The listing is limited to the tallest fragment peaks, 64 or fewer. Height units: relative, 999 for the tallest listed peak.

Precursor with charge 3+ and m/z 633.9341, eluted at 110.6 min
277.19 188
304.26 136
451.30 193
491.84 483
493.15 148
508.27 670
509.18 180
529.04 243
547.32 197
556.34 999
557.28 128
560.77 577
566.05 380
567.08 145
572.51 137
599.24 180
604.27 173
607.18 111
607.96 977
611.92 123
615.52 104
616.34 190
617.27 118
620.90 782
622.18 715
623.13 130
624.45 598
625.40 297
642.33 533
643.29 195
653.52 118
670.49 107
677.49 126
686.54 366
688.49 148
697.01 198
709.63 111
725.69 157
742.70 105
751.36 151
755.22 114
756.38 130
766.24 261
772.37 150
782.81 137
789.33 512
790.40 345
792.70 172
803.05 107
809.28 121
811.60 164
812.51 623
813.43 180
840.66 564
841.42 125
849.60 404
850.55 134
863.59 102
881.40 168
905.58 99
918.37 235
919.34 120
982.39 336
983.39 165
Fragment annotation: 556.34 is y9++; 508.27 is y4; 642.33 is b6; 789.33 is b7; 491.84 is y8++; 849.60 is y14++; 686.54 is y11++; 982.39 is y8; 766.24 is y6; 529.04 is b5; 918.37 is b8; 697.01 is b12++; 643.29 is b6 13C; 451.30 is y3; 509.18 is y4 13C; 881.40 is y7; 983.39 is y8 13C; 304.26 is y2; 919.34 is b8 13C; 863.59 is b15++
Top hit: SDPDNLFETDEEGFER
Confidence: high, 99%
Modifications: none; Elemental formula: C80H114N20O34; Matched intensity: 38%; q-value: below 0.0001

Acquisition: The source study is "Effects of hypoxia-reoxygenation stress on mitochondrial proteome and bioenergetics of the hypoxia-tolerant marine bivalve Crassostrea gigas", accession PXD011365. The biological material was derived from Magallana gigas. The proteins underwent trypsin digestion. Precursor fragmentation: CID. Expect fragment mass errors of up to 0.5 m/z.